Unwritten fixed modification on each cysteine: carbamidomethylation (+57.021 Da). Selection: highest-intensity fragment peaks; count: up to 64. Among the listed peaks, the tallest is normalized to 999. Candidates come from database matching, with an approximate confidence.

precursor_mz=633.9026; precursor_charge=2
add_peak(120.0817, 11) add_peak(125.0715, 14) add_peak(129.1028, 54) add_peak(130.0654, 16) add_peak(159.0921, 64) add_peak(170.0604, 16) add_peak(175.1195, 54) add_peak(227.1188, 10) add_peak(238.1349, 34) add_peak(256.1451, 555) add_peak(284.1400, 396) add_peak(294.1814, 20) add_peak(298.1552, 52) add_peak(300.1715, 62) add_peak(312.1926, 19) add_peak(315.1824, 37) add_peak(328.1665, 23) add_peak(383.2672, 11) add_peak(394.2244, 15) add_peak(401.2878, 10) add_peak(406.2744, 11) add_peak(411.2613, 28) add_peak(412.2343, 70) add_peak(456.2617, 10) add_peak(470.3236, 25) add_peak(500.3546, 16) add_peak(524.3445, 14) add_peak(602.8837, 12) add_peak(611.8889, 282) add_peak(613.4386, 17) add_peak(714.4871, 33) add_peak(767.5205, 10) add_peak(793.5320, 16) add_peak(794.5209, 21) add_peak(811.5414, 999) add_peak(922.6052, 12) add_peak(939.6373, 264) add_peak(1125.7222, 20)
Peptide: (ac)-VWKPTLVILR (almost certain, 99%)
Monoisotopic mass: 1265.7860 Da
Precursor mass error: +3.7 ppm
Share of listed intensity explained: 55%
Organism: Homo sapiens
Neutral mass: 1265.791 Da
Matched peaks:
m/z 159.0921: imm W
m/z 175.1195: y1
m/z 294.1814: int. PTL-H2O
m/z 300.1715: a2
m/z 312.1926: int. PTL
m/z 315.1824: int. WK
m/z 328.1665: b2
m/z 401.2878: y3
m/z 406.2744: y7 2+
m/z 411.2613: int. PTLV
m/z 412.2343: int. WKP
m/z 456.2617: b3
m/z 470.3236: y8 2+
m/z 500.3546: y4
m/z 524.3445: int. PTLVI
m/z 613.4386: y5
m/z 714.4871: y6
m/z 793.5320: y7-H2O
m/z 794.5209: y7-NH3
m/z 811.5414: y7
m/z 922.6052: y8-NH3
m/z 939.6373: y8
m/z 1125.7222: y9

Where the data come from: Organism(s): Homo sapiens. Precursors were fragmented using HCD.